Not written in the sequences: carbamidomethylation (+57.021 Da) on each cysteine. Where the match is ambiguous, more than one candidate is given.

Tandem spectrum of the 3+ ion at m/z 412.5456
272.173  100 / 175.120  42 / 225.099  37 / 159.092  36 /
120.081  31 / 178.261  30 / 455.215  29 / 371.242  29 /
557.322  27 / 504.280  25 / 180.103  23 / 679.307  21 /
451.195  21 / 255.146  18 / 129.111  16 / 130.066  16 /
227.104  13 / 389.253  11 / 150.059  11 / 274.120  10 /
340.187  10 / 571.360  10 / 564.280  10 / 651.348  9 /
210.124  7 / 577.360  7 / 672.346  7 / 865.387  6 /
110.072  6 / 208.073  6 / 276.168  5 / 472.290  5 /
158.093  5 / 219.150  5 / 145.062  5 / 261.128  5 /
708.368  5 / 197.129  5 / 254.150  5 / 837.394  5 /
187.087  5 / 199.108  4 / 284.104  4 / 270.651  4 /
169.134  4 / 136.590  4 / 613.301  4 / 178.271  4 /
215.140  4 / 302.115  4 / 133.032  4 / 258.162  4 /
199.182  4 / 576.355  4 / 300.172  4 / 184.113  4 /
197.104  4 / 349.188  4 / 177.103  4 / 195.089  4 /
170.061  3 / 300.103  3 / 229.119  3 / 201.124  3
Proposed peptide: SHPELDWVPR (high, 99%)
Modified residues: none
Monoisotopic mass: 1234.6095 Da
Error: +4.4 ppm
Bond coverage: 7 of 9
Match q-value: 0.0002
Protein: Alpha-1,4 glucan phosphorylase (glgP, Q2K488)
Precursor neutral mass: 1234.615 Da
Residues whose order the peaks leave open: S1-H2, P3-E4
Peak annotations: y1 at 175.120, y2 at 272.173, y2²⁺ at 136.590, y3 at 371.242, y4 at 557.322, y5 at 672.346, b2 at 225.099, b4 at 451.195, b5 at 564.280, b6 at 679.307, b7 at 865.387, y1-NH3 at 158.093, y2-NH3 at 255.146, y4-NH3²⁺ at 270.651, a2 at 197.104, a7 at 837.394, internal-VP-CO at 169.134, internal-VP at 197.129, internal-PE-CO at 199.108, internal-LD-CO at 201.124, internal-PE at 227.104, internal-LD at 229.119, internal-DW-CO at 274.120, internal-DW at 302.115, internal-PEL at 340.187, internal-PELD at 455.215, imm. H at 110.072, imm. W at 159.092

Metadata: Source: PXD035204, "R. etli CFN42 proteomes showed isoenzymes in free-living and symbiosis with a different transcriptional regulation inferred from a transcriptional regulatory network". Sample source (organism): Rhizobium etli CFN 42. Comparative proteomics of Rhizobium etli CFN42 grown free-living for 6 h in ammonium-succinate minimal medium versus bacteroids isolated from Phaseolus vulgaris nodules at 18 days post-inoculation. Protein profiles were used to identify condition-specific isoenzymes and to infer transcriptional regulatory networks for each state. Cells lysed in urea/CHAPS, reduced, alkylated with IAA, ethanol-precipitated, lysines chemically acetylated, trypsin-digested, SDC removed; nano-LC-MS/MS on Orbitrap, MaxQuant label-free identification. Experimental condition: strain: CFN42; material: bacteroids from root nodules; setting: symbiosis with Phaseolus vulgaris; time: 18 days post-inoculation. For digestion, trypsin was used. For these measurements the instrument was LTQ and fragmentation was done by HCD.